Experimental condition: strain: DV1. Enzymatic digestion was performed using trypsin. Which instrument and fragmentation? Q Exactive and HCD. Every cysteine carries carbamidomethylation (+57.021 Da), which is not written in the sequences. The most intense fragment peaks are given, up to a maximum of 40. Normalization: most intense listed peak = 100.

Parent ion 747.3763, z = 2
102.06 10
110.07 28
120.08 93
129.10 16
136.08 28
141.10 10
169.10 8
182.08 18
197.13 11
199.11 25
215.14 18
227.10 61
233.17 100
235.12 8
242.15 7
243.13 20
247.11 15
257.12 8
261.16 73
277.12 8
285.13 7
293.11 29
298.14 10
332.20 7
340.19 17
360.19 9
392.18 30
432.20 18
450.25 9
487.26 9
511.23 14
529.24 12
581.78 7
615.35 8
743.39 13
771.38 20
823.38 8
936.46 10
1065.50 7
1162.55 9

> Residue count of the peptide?
12 amino acid residues.

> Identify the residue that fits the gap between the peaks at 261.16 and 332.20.
Difference 71.04, in line with alanine (A) (residue mass 71.04).

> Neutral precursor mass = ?
It is 1492.738 Da, since (m/z − 1.00728) × 2 gives that value.

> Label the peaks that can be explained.
392.18 [y3+], 529.24 [y4+], 823.38 [y6+], 936.46 [y7+], 1065.50 [y8+], 1162.55 [y9+], 581.78 [y9++], 261.16 [b2+], 332.20 [b3+], 277.12 [y2-H2O+], 511.23 [y4-H2O+], 233.17 [a2+], 141.10 [int. AP-CO], 169.10 [int. AP], 199.11 [int. PE-CO], 215.14 [int. EI-CO], 227.10 [int. PE], 235.12 [int. HP], 243.13 [int. EI], 285.13 [int. FH], 298.14 [int. APE], 340.19 [int. PEI], 432.20 [int. FFH], 487.26 [int. PEIF], 771.38 [int. PEIFFH], 102.06 [immonium E], 110.07 [immonium H], 120.08 [immonium F]

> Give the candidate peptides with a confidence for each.
FLAPEIFFHPEF
Est. probability: 99%

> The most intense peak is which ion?
At m/z 233.17 the ion is a2+, which denotes the first 2 residues (FL), charge 1+, minus CO.

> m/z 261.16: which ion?
Peak at m/z 261.16, assigned b2+: the first 2 residues (FL), charge 1+.

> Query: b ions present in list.
b2 and b3.